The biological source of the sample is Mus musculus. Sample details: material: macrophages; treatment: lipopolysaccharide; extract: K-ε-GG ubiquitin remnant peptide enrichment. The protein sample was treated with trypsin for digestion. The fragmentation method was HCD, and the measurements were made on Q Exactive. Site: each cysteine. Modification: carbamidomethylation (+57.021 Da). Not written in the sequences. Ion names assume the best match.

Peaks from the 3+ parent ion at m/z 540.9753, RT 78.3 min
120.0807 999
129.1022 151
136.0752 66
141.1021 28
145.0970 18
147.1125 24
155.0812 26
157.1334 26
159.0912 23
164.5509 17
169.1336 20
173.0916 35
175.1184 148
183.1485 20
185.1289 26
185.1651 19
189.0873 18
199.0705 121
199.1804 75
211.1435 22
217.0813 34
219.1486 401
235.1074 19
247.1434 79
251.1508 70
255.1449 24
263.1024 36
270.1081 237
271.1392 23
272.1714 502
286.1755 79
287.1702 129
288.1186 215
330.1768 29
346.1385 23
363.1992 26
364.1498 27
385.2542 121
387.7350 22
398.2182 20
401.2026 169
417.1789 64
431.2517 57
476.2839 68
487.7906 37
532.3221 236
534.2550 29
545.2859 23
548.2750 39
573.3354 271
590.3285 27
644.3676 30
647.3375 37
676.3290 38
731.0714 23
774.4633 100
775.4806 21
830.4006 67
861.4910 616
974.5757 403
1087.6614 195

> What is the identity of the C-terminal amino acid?
Arginine, written R.

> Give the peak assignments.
{"175.1184": "y1 +R", "272.1714": "y2 +P", "385.2542": "y3 +I", "532.3221": "y4 +F", "774.4633": "y5 +K[GG]", "387.7350": "y5 2+", "861.4910": "y6 +S", "431.2517": "y6 2+", "974.5757": "y7 +I", "487.7906": "y7 2+", "1087.6614": "y8 +L", "247.1434": "b2 +VF", "534.2550": "b5 +DTA", "647.3375": "b6 +L", "255.1449": "y2-NH3", "219.1486": "a2", "145.0970": "internal-TA-CO", "155.0812": "internal-TA-H2O", "157.1334": "internal-AL-CO", "173.0916": "internal-TA", "183.1485": "internal-IP-CO", "185.1289": "internal-AL", "189.0873": "internal-DT-CO", "199.0705": "internal-DT-H2O", "211.1435": "internal-IP", "217.0813": "internal-DT", "235.1074": "internal-FD-CO", "263.1024": "internal-FD", "270.1081": "internal-DTA-H2O", "286.1755": "internal-TAL", "288.1186": "internal-DTA", "330.1768": "internal-SK[GG]", "346.1385": "internal-FDT-H2O", "364.1498": "internal-FDT", "401.2026": "internal-DTAL", "590.3285": "internal-ISK[GG]F", "120.0807": "Imm-F"}

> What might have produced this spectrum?
VFDTALISK[GG]FIPR - high, 99%

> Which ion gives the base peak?
The peak at m/z 120.0807 is assigned to Imm-F, which represents the immonium ion of phenylalanine.

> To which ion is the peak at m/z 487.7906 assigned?
The ion observed at m/z 487.7906 is y7 2+. It represents the last 7 residues (ISKFIPR), charge 2+.

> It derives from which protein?
AI607873 protein (Ifi207, B2RWU7), residues 864 to 876.

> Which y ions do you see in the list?
y1, y2, y3, y4, y5, y6, y7 and y8.